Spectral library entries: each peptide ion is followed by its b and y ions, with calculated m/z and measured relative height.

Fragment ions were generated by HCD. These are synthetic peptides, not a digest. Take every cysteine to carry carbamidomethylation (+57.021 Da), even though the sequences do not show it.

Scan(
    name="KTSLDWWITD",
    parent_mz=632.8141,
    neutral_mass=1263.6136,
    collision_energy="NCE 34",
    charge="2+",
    mz=np.array([134.04,159.09,230.15,235.09,348.18,430.27,459.23,534.26,545.29,566.30,731.37,917.45,1030.54]),
    rel=np.array([13.0,26.0,3.0,100.0,4.0,5.0,3.0,1.0,16.0,3.0,25.0,49.0,20.0]),
    ion=["y1","imm(W)","b2","y2","y3","b4","b7^2+","y4","b5","b9^2+","b6","b7","b8"]
)

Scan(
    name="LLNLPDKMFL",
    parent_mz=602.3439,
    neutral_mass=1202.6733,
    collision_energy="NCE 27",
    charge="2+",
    mz=np.array([132.10,227.18,279.17,341.22,375.70,454.30,463.26,538.31,653.33,750.39,794.48,863.47,925.52,977.51,1072.59,1090.60]),
    rel=np.array([20.0,27.0,15.0,55.0,3.0,13.0,2.0,3.0,2.0,100.0,4.0,14.0,35.0,45.0,29.0,6.0]),
    ion=["y1","b2","y2","b3","y6^2+","b4","b8^2+","y4","y5","y6","b7","y7","b8","y8","b9","y9"]
)

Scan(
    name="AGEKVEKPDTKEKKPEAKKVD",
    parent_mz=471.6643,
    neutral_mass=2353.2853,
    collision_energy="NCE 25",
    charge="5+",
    mz=np.array([129.07,134.04,280.67,348.21,371.71,393.72,395.22,433.93,438.23,457.77,467.61,477.75,480.93,485.27,505.95,521.82,523.63,538.30,581.00,586.34,598.99,614.31,624.01,657.04,700.91,742.41,786.44]),
    rel=np.array([4.0,3.0,19.0,2.0,2.0,5.0,2.0,2.0,2.0,1.0,100.0,61.0,2.0,3.0,2.0,3.0,2.0,29.0,2.0,9.0,13.0,6.0,2.0,2.0,2.0,1.0,1.0]),
    ion=["b2","y1","y5^2+","y9^3+","b7^2+","y7^2+","b11^3+","y11^3+","b12^3+","y8^2+","y12^3+","b9^2+","b13^3+","b5","y13^3+","y9^2+","b14^3+","y14^3+","y15^3+","y10^2+","b16^3+","b6","y16^3+","y17^3+","y12^2+","b7","y7"]
)

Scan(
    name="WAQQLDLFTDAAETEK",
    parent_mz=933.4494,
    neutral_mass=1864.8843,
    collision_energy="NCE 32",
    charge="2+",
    mz=np.array([147.11,258.12,276.16,377.20,386.18,506.25,514.24,577.28,627.32,648.32,742.35,763.35,855.44,864.39,1011.46,1124.55,1239.57,1289.62,1352.66,1480.72]),
    rel=np.array([26.0,70.0,23.0,64.0,83.0,58.0,39.0,50.0,22.0,70.0,11.0,37.0,5.0,100.0,95.0,42.0,71.0,2.0,39.0,10.0]),
    ion=["y1","b2","y2","y3","b3","y4","b4","y5","b5","y6","b6","y7","b7","y8","y9","y10","y11","b11","y12","y13"]
)

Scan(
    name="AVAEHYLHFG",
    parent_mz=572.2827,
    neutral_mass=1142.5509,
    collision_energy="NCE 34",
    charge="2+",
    mz=np.array([171.11,223.11,242.15,360.17,371.19,387.19,451.71,461.23,473.25,487.23,508.25,534.77,536.76,636.31,671.31,773.37,784.40,902.42,921.46,973.45]),
    rel=np.array([100.0,70.0,35.0,69.0,4.0,46.0,10.0,34.0,21.0,53.0,21.0,3.0,17.0,27.0,40.0,34.0,52.0,12.0,16.0,43.0]),
    ion=["b2","y2","b3","y3","b4","y6^2+","y7^2+","b8^2+","y4","y8^2+","b5","b9^2+","y9^2+","y5","b6","y6","b7","y7","b8","y8"]
)

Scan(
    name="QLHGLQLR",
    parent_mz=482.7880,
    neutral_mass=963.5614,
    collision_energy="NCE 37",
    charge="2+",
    mz=np.array([175.12,242.15,288.20,362.22,416.26,436.23,529.35,549.31,586.37,723.43]),
    rel=np.array([22.0,4.0,4.0,39.0,10.0,9.0,13.0,7.0,100.0,54.0]),
    ion=["y1","b2","y2","y6^2+","y3","b4","y4","b5","y5","y6"]
)

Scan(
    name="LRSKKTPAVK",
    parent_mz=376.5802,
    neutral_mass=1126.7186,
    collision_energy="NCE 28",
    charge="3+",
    mz=np.array([147.11,207.64,243.16,246.18,258.16,270.19,307.21,317.22,322.21,357.22,357.73,414.27,441.78,485.32,491.31,515.32,613.41,643.41,714.46]),
    rel=np.array([40.0,39.0,3.0,24.0,7.0,6.0,77.0,15.0,4.0,7.0,52.0,100.0,32.0,47.0,38.0,31.0,43.0,3.0,11.0]),
    ion=["y1","y4^2+","b4^2+","y2","y5^2+","b2","b5^2+","y3","y6^2+","b3","b6^2+","y4","b8^2+","b4","b9^2+","y5","b5","y6","b6"]
)